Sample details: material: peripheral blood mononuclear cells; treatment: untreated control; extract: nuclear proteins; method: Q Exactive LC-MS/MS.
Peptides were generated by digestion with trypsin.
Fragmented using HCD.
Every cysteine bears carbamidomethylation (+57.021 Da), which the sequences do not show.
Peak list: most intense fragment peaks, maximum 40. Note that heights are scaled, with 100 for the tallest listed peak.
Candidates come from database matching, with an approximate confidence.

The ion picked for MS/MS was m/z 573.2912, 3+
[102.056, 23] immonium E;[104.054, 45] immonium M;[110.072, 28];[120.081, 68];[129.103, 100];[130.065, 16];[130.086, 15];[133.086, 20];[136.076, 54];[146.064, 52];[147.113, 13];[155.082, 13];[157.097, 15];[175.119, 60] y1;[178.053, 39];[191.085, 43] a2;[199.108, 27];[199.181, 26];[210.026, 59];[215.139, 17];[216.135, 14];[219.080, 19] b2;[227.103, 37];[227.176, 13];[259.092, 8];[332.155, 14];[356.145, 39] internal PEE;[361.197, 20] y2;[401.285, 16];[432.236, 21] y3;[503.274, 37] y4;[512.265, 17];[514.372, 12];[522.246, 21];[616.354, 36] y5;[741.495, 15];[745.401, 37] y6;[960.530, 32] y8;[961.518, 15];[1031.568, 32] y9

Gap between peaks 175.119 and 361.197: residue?
The match is tryptophan (W): gap 186.078, residue mass 186.079.

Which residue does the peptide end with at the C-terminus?
Arginine, written R.

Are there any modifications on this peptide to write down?
Nope.

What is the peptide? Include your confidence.
MSPEELASKELAAWR, 99%